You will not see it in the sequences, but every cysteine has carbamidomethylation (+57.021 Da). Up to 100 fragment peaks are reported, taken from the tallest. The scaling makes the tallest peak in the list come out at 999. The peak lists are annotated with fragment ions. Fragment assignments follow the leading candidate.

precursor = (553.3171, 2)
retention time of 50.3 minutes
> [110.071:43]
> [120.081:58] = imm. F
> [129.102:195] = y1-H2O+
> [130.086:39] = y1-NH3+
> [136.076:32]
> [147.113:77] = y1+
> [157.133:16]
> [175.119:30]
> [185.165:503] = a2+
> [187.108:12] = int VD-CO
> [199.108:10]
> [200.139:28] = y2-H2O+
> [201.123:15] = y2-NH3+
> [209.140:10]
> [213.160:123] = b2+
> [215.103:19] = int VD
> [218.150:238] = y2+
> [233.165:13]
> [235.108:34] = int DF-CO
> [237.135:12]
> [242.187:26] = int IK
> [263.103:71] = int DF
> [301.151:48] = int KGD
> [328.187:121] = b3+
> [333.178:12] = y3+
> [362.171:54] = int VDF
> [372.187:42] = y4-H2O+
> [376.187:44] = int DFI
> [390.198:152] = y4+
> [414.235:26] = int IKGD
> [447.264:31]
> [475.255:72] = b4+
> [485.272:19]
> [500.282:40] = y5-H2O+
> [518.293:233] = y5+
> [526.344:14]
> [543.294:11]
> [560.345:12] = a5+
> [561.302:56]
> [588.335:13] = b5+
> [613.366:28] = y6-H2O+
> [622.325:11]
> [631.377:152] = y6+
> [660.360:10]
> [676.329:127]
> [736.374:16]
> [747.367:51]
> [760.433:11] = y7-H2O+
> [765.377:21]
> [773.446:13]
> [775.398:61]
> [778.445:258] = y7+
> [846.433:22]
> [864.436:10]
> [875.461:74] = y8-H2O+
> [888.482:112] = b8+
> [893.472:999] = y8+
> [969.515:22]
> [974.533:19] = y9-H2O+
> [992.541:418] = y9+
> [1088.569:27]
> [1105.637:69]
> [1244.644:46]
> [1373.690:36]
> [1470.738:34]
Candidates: {"IVDFIKGDAK": 0.99}
Mods: none
Chemical formula: C51H84N12O15
Calculated monoisotopic mass: 1104.6179 Da
Precursor error: +1.6 ppm
Intensity explained: 83%
Backbone bonds with an ion: 9 of 9
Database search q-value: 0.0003
Observed mass: 1104.620 Da
Residues whose order the peaks leave open: none

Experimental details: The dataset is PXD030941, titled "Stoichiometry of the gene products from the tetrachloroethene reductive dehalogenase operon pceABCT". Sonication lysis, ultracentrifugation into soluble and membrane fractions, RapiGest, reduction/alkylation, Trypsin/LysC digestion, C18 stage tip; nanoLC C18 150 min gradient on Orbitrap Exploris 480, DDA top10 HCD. Proteins were proteolysed with trypsin. Note that the instrument was Orbitrap Exploris 480.